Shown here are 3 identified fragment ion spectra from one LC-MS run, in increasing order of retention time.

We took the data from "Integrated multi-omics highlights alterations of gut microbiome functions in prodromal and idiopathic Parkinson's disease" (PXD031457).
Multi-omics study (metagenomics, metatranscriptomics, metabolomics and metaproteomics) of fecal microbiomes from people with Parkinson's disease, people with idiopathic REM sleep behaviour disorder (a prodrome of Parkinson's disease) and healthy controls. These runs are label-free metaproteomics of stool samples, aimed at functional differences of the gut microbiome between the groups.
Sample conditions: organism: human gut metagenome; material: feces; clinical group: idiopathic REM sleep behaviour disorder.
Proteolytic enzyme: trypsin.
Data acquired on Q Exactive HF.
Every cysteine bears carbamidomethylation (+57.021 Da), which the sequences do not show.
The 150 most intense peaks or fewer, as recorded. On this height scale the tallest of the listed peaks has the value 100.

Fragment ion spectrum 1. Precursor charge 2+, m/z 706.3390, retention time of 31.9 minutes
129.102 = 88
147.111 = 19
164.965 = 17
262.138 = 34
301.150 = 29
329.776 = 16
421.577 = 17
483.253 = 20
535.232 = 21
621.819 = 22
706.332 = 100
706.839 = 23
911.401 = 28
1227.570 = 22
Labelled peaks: y1+ +K at 147.111 | y2+ +D at 262.138 | y5+ +SGE at 535.232 | y8+ +YVN at 911.401 | b3+ +KGD at 301.150 | y1-H2O+ at 129.102 | b5-H2O+ at 483.253 | precursor++ at 706.332 | precursor++ iso1 at 706.839
Assignment: KGDTVYVNSGEDK
Chance of being right: 90%
Mods: none
Backbone bonds with an ion: 5 of 12
Neutral mass: 1410.663 Da
Order not shown by the fragments: K1-D3, T4-V5, Y6-N8, S9-E11

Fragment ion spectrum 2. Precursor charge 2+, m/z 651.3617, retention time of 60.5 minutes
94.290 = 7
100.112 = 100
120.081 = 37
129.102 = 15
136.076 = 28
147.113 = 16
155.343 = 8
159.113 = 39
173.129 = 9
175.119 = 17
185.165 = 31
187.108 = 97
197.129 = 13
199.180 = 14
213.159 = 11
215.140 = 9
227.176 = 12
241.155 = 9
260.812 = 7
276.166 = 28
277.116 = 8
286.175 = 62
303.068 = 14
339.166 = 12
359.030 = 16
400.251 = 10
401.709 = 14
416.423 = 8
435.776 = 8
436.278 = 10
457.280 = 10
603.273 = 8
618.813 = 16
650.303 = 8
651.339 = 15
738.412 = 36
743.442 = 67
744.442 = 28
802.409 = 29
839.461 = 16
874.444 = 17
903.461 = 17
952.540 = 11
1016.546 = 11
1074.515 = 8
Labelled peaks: y1+ +K at 147.113 | y4+ +PGV at 400.251 | y5+ +G at 457.280 | y8+ +PTM(ox) at 802.409 | y8++ at 401.709 | y9+ +T at 903.461 | y10+ +I at 1016.546 | b2+ +SV at 187.108 | b3+ +V at 286.175 | y1-H2O+ at 129.102 | y8-CH4SO+ at 738.412 | y9-CH4SO+ at 839.461 | a2+ at 159.113
Assignment: SVVITPTM(ox)GPGVK
Chance of being right: 99%
Mods: oxidation on M8
Backbone bonds with an ion: 7 of 12
Neutral mass: 1300.709 Da
Order not shown by the fragments: S1-V2, P6-M8, P10-V12

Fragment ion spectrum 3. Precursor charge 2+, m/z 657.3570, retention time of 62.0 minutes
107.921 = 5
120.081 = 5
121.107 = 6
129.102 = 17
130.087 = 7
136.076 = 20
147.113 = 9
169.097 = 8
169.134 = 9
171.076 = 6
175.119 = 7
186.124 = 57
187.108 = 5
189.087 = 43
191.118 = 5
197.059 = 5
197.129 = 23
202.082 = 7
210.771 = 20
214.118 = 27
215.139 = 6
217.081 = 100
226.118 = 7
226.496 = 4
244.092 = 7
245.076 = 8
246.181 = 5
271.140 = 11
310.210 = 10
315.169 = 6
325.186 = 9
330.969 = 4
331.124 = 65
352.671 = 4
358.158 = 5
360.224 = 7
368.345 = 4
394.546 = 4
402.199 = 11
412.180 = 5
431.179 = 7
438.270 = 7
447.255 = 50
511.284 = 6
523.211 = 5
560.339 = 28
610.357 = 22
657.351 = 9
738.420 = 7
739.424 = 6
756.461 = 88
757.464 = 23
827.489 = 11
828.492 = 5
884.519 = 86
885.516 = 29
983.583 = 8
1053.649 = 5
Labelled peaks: y1+ +K at 147.113 | y2+ +V at 246.181 | y3+ +N at 360.224 | y4+ +S at 447.255 | y5+ +I at 560.339 | y7+ +PV at 756.461 | y8+ +A at 827.489 | y9+ +G at 884.519 | y10+ +V at 983.583 | b2+ +SE at 217.081 | b3+ +N at 331.124 | y1-H2O+ at 129.102 | y1-NH3+ at 130.087 | b4-H2O+ at 412.180 | a2+ at 189.087 | precursor++ at 657.351 | internal AP at 169.097 | internal PV-CO at 169.134 | internal NV-CO at 186.124 | internal PV at 197.129 | internal SN at 202.082 | internal NV at 214.118 | internal GAP at 226.118 | internal EN at 244.092 | internal NVG at 271.140 | internal PVI at 310.210 | internal VGAP at 325.186 | internal PVISN at 511.284 | internal PVISNV at 610.357 | y7+ iso1 at 757.464 | y8+ iso1 at 828.492 | y9+ iso1 at 885.516
Assignment: SENVGAPVISNVK
Chance of being right: 99%
Mods: none
Backbone bonds with an ion: 10 of 12
Neutral mass: 1312.699 Da
Order not shown by the fragments: S1-E2, P7-V8